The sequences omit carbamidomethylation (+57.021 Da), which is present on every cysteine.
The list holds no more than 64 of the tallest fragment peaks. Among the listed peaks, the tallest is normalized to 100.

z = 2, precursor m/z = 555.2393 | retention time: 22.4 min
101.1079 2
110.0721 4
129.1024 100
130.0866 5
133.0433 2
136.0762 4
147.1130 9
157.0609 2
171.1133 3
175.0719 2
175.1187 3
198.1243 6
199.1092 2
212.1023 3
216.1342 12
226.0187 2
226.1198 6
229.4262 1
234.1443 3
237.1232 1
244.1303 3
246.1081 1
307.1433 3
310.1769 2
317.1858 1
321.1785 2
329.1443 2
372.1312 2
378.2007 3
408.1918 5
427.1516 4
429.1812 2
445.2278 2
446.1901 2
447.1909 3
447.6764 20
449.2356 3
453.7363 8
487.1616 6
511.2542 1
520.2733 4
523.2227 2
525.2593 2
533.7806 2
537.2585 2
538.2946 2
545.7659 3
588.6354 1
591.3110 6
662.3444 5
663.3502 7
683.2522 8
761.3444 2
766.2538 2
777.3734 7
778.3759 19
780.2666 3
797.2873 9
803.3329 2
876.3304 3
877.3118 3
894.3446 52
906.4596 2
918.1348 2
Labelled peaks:
mz,ion
147.1130,y1
307.1433,y2
408.1918,y3
523.2227,y4
683.2522,y5
797.2873,y6
894.3446,y7
447.6764,y7^2+
216.1342,b2
803.3329,b7
129.1024,y1-H2O
130.0866,y1-NH3
780.2666,y6-NH3
876.3304,y7-H2O
877.3118,y7-NH3
198.1243,b2-H2O
199.1092,b2-NH3
372.1312,internal-PNC
487.1616,internal-PNCD
101.1079,Imm-K
133.0433,Imm-C(cam)
Top candidate: SKPNCDTCK - 99%
Mods: only the fixed ones | Calculated monoisotopic mass: 1108.4641 Da | Mass error: -0.1 ppm | Intensity explained: 65% | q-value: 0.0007 | Measured neutral mass: 1108.464 Da | Cleavage: one end was not made by the enzyme | Order not shown by the fragments: S1-K2

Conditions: Proteolysis: trypsin. Recorded with HCD fragmentation (instrument: Q Exactive).